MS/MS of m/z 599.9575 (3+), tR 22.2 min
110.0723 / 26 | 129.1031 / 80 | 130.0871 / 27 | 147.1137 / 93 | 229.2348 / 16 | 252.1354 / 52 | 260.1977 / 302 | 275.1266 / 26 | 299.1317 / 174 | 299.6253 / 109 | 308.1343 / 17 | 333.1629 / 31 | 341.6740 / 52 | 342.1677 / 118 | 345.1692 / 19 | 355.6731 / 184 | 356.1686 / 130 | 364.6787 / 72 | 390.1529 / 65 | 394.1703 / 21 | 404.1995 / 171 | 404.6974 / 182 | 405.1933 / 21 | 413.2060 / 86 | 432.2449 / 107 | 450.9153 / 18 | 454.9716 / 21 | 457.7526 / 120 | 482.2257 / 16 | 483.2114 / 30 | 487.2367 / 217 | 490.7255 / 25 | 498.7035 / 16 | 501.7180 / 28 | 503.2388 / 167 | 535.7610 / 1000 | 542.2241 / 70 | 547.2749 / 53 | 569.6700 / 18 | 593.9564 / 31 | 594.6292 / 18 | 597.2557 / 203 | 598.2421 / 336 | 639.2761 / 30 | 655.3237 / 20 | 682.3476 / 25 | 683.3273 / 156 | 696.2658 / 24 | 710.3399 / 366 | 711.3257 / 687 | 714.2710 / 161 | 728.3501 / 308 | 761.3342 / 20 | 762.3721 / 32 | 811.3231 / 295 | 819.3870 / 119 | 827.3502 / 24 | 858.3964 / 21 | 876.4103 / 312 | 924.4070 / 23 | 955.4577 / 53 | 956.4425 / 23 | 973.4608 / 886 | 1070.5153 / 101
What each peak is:
147.1137 → y1 +K
260.1977 → y2 +L
432.2449 → y4 +GD
547.2749 → y5 +D
762.3721 → y7 +SQ
819.3870 → y8 +G
876.4103 → y9 +G
973.4608 → y10 +P
487.2367 → y10++
1070.5153 → y11 +P
535.7610 → y11++
308.1343 → b5++
728.3501 → b6 +L
364.6787 → b6++
413.2060 → b7++ +P
129.1031 → y1-H2O
130.0871 → y1-NH3
858.3964 → y9-H2O
955.4577 → y10-H2O
956.4425 → y10-NH3
345.1692 → b3-H2O
482.2257 → b4-H2O
483.2114 → b4-NH3
597.2557 → b5-H2O
598.2421 → b5-NH3
299.1317 → b5-H2O++
299.6253 → b5-NH3++
710.3399 → b6-H2O
711.3257 → b6-NH3
355.6731 → b6-H2O++
356.1686 → b6-NH3++
404.1995 → b7-H2O++
593.9564 → prec-H2O+++
252.1354 → int PPG
275.1266 → int HH
390.1529 → int HHD
503.2388 → int HHDL
542.2241 → int PGGSQD
110.0723 → H immonium
Candidate: QPHHDLPPGGSQDGDLK [99%]
Modified residues: none
Formula: C76H116N24O27
Monoisotopic mass: 1796.8442 Da
Protein match: Carbohydrate sulfotransferase 8 (CHST8, Q9H2A9)
Location: 53-69
Protein's organism: Homo sapiens
Observed mass: 1796.851 Da
Order taken from the database: Q1-D5, S11-Q12, G14-D15

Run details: Sample source (organism): Homo sapiens. Cleavage enzyme: trypsin. For these spectra the fragmentation method was HCD.